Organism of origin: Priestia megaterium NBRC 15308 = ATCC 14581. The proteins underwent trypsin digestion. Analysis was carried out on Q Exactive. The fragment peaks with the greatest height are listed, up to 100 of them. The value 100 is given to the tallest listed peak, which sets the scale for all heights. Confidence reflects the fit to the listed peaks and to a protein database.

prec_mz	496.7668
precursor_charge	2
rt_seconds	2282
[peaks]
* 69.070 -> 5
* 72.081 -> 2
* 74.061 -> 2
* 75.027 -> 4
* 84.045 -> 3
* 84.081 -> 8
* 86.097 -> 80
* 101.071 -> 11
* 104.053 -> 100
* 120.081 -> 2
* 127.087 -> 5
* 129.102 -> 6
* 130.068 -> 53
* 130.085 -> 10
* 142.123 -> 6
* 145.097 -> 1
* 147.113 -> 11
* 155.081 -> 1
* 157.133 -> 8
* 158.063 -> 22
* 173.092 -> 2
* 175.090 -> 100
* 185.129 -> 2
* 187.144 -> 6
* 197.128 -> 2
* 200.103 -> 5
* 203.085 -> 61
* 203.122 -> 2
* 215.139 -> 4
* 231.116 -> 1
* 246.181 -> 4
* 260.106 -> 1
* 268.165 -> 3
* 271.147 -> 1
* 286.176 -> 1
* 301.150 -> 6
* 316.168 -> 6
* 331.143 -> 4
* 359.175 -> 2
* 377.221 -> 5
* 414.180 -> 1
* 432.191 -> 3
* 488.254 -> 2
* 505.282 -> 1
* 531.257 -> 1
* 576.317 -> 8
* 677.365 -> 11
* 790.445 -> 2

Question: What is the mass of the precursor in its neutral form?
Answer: Result 991.519 Da; calc: (m/z − 1.00728) × 2.

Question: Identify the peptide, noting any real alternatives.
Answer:
1. MAITAQMVK (firm)

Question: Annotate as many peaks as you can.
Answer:
V immonium: 72.081
T immonium: 74.061
Q-NH3 immonium: 84.045
K-NH3 immonium: 84.081
L/I immonium: 86.097
Q immonium: 101.071
M immonium: 104.053
y1-H2O: 129.102
y1-NH3: 130.085
internal TA-CO: 145.097
y1: 147.113
internal TA-H2O: 155.081
internal AI-CO: 157.133
internal TA: 173.092
a2: 175.090
internal AI: 185.129
internal IT-CO: 187.144
internal IT-H2O: 197.128
internal AQ: 200.103
b2: 203.085
internal MV-CO: 203.122
internal IT: 215.139
internal MV: 231.116
y2: 246.181
internal QM: 260.106
internal AIT-H2O: 268.165
internal AIT: 286.176
internal TAQ: 301.150
b3: 316.168
internal AQM: 331.143
internal QMV: 359.175
y3: 377.221
internal TAQM: 432.191
b5: 488.254
y4: 505.282
y5: 576.317
y6: 677.365
y7: 790.445

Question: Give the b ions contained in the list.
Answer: b2, b3 and b5.

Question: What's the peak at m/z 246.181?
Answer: Ion y2 is the peak at m/z 246.181: the last 2 residues (VK), charge 1+.